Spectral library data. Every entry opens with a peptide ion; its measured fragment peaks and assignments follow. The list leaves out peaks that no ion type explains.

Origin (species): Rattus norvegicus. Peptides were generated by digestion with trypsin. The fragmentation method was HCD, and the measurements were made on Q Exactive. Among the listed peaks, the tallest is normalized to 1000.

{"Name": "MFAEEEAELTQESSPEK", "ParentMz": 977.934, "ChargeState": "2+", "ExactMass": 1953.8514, "mz_array": [251.12, 279.12, 373.21, 460.24, 547.28, 905.42, 1018.50, 1147.54, 1218.58, 1347.63], "intensity_array": [847, 305, 382, 257, 211, 1000, 644, 629, 309, 344], "annotation": ["a2", "b2", "y3", "y4", "y5", "y8", "y9", "y10", "y11", "y12"]}
Estimated probability: 0.99

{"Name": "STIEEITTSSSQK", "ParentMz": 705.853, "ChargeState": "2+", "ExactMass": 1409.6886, "mz_array": [147.11, 161.09, 171.08, 189.09, 215.14, 243.13, 259.09, 284.16, 362.20, 372.18, 413.20, 431.21, 449.24, 536.27, 560.26, 637.31, 738.36, 851.44, 980.49, 1091.52, 1109.53], "intensity_array": [116, 109, 115, 227, 206, 292, 112, 453, 130, 216, 104, 117, 231, 304, 149, 452, 1000, 573, 567, 113, 577], "annotation": ["y1", "a2", "b2-H2O", "b2", "internal TI", "internal IE", "internal EE", "b3-H2O", "y3", "internal IEE", "b4-H2O", "b4", "y4", "y5", "b5", "y6", "y7", "y8", "y9", "y10-H2O", "y10"]}
Estimated probability: 0.99

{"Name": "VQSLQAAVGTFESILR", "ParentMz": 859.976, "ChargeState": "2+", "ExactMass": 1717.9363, "mz_array": [173.13, 175.12, 201.12, 211.11, 228.13, 242.15, 297.16, 311.17, 315.17, 329.18, 410.24, 453.24, 488.32, 801.43, 865.48, 922.50, 1021.57, 1092.60, 1163.64, 1274.68, 1291.70, 1404.78, 1491.81], "intensity_array": [108, 127, 107, 137, 431, 90, 280, 86, 281, 155, 118, 69, 151, 67, 140, 1000, 626, 743, 789, 162, 596, 142, 493], "annotation": ["internal SL-CO", "y1", "internal SL", "b2-NH3", "b2", "internal LQ", "b3-H2O", "internal QSL-H2O", "b3", "internal QSL", "b4-H2O", "y8-NH3(2+)", "y4", "y15-H2O(2+)", "y7", "y8", "y9", "y10", "y11", "y12-NH3", "y12", "y13", "y14"]}
Estimated probability: 0.99

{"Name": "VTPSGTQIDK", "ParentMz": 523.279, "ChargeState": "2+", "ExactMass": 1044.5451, "mz_array": [147.11, 157.10, 173.13, 185.09, 201.12, 262.14, 287.13, 374.17, 375.22, 414.21, 423.22, 471.22, 503.28, 584.31, 604.33, 661.35, 748.38, 827.42, 845.43], "intensity_array": [111, 94, 377, 111, 252, 116, 41, 46, 61, 60, 1000, 121, 39, 95, 23, 354, 771, 89, 704], "annotation": ["y1", "internal PS-CO", "a2", "internal PS", "b2", "y2", "internal GTQ", "internal SGTQ", "y3", "y8-H2O(2+)", "y8(2+)", "internal PSGTQ", "y4", "internal PSGTQI", "y5", "y6", "y7", "y8-H2O", "y8"]}
Estimated probability: 0.99

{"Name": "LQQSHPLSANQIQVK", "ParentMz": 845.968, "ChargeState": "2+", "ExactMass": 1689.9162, "mz_array": [147.11, 225.12, 242.15, 246.18, 356.23, 357.21, 370.21, 374.24, 487.32, 566.30, 576.29, 594.30, 602.80, 603.31, 611.31, 716.88, 804.43, 837.44, 887.48, 1076.55, 1097.63, 1204.60, 1234.69, 1317.70, 1321.72, 1445.73], "intensity_array": [156, 139, 332, 188, 114, 141, 121, 123, 154, 282, 192, 511, 252, 317, 115, 113, 145, 116, 129, 171, 1000, 285, 132, 238, 122, 118], "annotation": ["y1", "b2-NH3", "b2", "y2", "y3-H2O", "y3-NH3", "b3", "y3", "y4", "a5", "b5-H2O", "b5", "b11(2+)", "b11(2+) M+1", "internal PLSANQ", "y13-NH3(2+)", "b7", "precursor-NH3(2+)", "y8", "b10", "y10", "b11", "y11", "b12", "y12", "b13"]}
Estimated probability: 0.99